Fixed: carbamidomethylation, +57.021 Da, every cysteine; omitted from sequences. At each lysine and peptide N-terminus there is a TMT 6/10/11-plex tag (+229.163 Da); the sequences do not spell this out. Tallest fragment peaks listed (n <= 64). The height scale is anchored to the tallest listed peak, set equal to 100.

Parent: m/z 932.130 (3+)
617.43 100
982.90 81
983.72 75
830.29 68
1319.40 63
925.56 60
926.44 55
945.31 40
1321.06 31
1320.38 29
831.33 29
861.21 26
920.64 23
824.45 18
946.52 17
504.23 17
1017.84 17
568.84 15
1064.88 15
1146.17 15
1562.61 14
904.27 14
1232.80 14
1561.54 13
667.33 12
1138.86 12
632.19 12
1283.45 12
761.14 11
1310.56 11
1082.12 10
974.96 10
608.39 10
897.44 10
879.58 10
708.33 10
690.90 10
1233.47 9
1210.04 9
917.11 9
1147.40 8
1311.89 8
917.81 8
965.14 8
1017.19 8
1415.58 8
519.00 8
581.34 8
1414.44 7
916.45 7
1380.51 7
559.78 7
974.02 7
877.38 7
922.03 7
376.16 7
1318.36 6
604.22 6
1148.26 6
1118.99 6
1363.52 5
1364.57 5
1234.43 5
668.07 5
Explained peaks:
- 376.16: y1
- 504.23: y3
- 667.33: y4
- 830.29: y5
- 945.31: y6
- 1147.40: y8
- 1414.44: y11
- 708.33: y11^2
- 1561.54: y12
- 917.11: y14^2
- 1017.84: y16^2
- 1082.12: y17^2
- 1138.86: y18^2
- 1232.80: y20^2
- 519.00: b3
- 632.19: b4
- 761.14: b5
- 559.78: b8^2
- 1233.47: b9
- 617.43: b9^2
- 1380.51: b10
- 690.90: b10^2
- 824.45: b13^2
- 925.56: b15^2
- 982.90: b16^2
- 1064.88: b17^2
- 1146.17: b18^2
- 1210.04: b20^2
- 1363.52: b10-17
- 916.45: b15-18^2
- 604.22: a4
- 831.33: y5 iso1
- 1148.26: y8 iso1
- 1234.43: b9 iso1
- 1364.57: b10-17 iso1
- 1415.58: y11 iso1
- 1562.61: y12 iso1
Shortlist:
1) TGMIESNRDFPGLSDDYYGAK | 99%
Mods: only the fixed ones
Chemical formula: C117[13C]8H190N28[15N]2O40S
From protein: Disks large homolog 3 (Dlg3, P70175)
Location: 602-622

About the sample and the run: Sample source (organism): Mus musculus. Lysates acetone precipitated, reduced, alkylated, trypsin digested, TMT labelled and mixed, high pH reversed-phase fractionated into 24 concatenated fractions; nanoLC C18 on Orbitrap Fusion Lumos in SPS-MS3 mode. Proteolytic enzyme: trypsin. Peptides were fragmented with CID. Fragment masses are of low resolution, good to about 0.5 m/z.